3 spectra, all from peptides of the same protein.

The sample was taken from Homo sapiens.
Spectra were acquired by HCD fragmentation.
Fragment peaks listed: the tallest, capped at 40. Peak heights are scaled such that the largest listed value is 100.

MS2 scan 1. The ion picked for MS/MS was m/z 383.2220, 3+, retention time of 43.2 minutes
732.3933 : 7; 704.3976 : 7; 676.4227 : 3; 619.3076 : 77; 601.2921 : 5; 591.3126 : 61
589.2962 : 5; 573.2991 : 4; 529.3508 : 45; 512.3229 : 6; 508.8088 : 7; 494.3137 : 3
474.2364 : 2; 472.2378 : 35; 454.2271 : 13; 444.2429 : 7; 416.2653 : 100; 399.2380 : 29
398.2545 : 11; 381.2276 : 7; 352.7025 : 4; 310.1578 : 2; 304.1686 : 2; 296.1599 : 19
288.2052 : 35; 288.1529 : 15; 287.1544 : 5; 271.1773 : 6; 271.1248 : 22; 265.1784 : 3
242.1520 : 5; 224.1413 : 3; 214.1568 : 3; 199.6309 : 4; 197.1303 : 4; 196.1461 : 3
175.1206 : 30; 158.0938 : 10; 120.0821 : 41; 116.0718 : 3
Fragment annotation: imm. F = 120.0821, y1-NH3 = 158.0938, y1 = 175.1206, int. LQ-CO = 214.1568, int. LQ = 242.1520, y4(2+) = 265.1784, b2-NH3 = 271.1248, y2-NH3 = 271.1773, b2 = 288.1529, y2 = 288.2052, b5(2+) = 310.1578, y3-H2O = 398.2545, y3-NH3 = 399.2380, y3 = 416.2653, a4 = 444.2429, b4-H2O = 454.2271, b4 = 472.2378, y8(2+) = 508.8088, y4-NH3 = 512.3229, y4 = 529.3508, a5 = 591.3126, b5-H2O = 601.2921, b5 = 619.3076, y5 = 676.4227, a6 = 704.3976, b6 = 732.3933
Hits: {"MRPSFLQLR": "very strong, 99%"}

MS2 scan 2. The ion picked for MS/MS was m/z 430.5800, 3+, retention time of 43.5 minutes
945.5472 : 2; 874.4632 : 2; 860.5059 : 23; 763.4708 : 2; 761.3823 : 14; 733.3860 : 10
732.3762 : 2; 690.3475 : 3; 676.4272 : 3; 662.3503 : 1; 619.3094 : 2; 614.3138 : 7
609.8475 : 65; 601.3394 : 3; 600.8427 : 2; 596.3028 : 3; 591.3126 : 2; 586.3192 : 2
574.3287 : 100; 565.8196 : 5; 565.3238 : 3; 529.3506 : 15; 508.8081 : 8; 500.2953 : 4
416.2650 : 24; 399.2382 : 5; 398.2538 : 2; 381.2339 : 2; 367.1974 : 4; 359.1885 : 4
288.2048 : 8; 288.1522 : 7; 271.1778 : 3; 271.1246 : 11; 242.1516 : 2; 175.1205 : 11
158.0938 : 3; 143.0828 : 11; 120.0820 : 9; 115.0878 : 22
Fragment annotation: a2 = 115.0878, imm. F = 120.0820, b2 = 143.0828, y1-NH3 = 158.0938, y1 = 175.1205, int. LQ = 242.1516, y2-NH3 = 271.1778, int. MR = 288.1522, y2 = 288.2048, int. AMR = 359.1885, y3-H2O = 398.2538, y3-NH3 = 399.2382, y3 = 416.2650, y8-NH3(2+) = 500.2953, y8(2+) = 508.8081, y4 = 529.3506, y9-H2O(2+) = 565.3238, y9-NH3(2+) = 565.8196, y9(2+) = 574.3287, a6 = 586.3192, b6-H2O = 596.3028, y10-H2O(2+) = 600.8427, y10-NH3(2+) = 601.3394, y10(2+) = 609.8475, b6 = 614.3138, a7 = 733.3860, b7 = 761.3823, y7 = 860.5059, b8 = 874.4632
Hits: {"AAMRPSFLQLR": "very strong, 99%"}

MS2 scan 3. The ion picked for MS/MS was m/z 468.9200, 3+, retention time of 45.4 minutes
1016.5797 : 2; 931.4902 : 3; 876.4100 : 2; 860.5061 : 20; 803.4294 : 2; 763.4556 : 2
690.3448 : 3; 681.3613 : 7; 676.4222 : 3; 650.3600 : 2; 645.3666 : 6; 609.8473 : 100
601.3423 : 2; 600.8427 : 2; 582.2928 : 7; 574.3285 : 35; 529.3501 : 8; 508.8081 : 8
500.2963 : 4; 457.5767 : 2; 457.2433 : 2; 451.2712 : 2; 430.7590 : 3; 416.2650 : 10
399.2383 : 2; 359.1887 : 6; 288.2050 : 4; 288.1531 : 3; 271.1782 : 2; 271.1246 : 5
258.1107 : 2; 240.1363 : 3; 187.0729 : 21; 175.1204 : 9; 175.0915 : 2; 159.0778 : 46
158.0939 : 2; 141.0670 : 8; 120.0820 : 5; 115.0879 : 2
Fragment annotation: imm. F = 120.0820, y1-NH3 = 158.0939, a2 = 159.0778, y1 = 175.1204, b2 = 187.0729, b3 = 258.1107, y2-NH3 = 271.1782, int. MR = 288.1531, y2 = 288.2050, int. AMR = 359.1887, y3-NH3 = 399.2383, y3 = 416.2650, y7(2+) = 430.7590, y8-NH3(2+) = 500.2963, y8(2+) = 508.8081, y4 = 529.3501, y9(2+) = 574.3285, y10-H2O(2+) = 600.8427, y10-H2O(2+) iso1 = 601.3423, y10(2+) = 609.8473, y11(2+) = 645.3666, y5 = 676.4222, y6 = 763.4556, y7 = 860.5061, b8 = 876.4100
Hits: {"DAAMRPSFLQLR": "strong, 90%"}

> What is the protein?
Tyrosine-protein kinase CSK (CSK, P41240).

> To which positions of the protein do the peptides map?
DAAMRPSFLQLR (426-437), AAMRPSFLQLR (427-437), MRPSFLQLR (429-437).

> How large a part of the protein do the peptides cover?
The sequence coverage is 12 of 450 residues, equal to 3%.